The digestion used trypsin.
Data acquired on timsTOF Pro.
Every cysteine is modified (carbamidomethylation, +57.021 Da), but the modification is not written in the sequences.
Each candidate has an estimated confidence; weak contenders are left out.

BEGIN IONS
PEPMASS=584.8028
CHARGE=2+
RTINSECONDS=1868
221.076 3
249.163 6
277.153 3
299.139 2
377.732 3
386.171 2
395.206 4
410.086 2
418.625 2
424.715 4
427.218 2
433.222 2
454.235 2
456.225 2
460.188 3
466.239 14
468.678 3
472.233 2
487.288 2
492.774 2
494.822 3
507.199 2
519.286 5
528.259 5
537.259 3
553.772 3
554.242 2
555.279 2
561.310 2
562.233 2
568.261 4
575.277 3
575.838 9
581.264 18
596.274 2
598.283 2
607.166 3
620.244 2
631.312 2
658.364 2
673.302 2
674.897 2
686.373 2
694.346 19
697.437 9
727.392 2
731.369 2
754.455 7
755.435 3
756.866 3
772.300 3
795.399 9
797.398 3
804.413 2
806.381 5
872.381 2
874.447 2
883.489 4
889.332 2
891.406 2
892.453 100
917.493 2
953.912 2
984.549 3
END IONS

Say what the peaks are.
395.206 (y3 +GYR), 466.239 (y4 +A), 581.264 (y5 +N(+0.98)), 694.346 (y6 +L), 795.399 (y7 +T), 892.453 (y8 +P), 528.259 (y9^2 +Y), 277.153 (b2 +LY), 874.447 (y8-H2O), 249.163 (a2), 427.218 (int. PTLN(+0.98)), 555.279 (int. PTLN(+0.98)AG)

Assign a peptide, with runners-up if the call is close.
LYPTLN(+0.98)AGYR, probability 0.99

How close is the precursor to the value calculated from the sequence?
Error in ppm: -1.2 (calculated m/z 584.8035).

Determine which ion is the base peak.
m/z 892.453, ion y8, the last 8 residues (PTLNAGYR), charge 1+.

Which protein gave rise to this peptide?
TonB-dependent receptor (CCNA_00858, A0A0H3C6P3), residues 470 to 479.